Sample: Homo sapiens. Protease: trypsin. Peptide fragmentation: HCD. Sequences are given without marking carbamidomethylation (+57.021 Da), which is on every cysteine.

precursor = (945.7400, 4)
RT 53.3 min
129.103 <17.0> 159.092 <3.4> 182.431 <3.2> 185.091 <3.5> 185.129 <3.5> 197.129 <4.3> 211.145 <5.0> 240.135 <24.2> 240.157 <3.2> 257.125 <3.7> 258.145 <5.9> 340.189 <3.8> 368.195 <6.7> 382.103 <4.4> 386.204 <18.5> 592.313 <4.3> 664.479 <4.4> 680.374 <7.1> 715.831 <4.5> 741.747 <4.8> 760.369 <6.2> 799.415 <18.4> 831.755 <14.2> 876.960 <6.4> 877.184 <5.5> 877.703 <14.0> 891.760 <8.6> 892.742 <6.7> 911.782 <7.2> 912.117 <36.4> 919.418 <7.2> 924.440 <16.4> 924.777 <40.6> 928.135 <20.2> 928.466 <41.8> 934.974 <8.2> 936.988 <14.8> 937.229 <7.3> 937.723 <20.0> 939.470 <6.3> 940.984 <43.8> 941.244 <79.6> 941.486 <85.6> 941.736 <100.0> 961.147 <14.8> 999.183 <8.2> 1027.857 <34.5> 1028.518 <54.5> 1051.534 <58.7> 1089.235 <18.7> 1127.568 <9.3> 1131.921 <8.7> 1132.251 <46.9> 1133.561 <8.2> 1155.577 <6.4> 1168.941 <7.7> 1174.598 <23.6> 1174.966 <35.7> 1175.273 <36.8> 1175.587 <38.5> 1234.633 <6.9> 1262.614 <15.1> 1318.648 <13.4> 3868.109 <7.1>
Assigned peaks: y6 799.42; y20^3+ 831.76; y23^3+ +GTM 928.14; y24^3+ +V 961.15; y26^3+ +SL 1027.86; y27^3+ +A 1051.53; y28^3+ +L 1089.24; y29^3+ +Q 1131.92; y30^3+ +Q 1174.60; b2 +EK 258.15; b3 +Q 386.20; b2-H2O 240.14; b3-H2O 368.20; b3-NH3^2+ 185.09; b6-H2O 680.37; parent-H2O^4+ 940.98; parent-NH3^4+ 941.24; y23^3+ M+1 928.47; y29^3+ M+1 1132.25
Matches: {"EKQQLASLVGTMLAYSLTYRQERTPDGQYIYR via the M+1 peak": 0.85, "EKQQLASLVGTMLAYSLTYRQ(deam)ERTPDGQYIYR": 0.05}
A deamidated peptide is hard to tell from a heavier isotope of the unmodified one.
Modifications: none
Backbone bonds with an ion: 9 of 31
Protein: Chromosome transmission fidelity protein 18 homolog (CHTF18, Q8WVB6)
Residues: 785-816
Observed mass: 3778.931 Da (M+1 peak)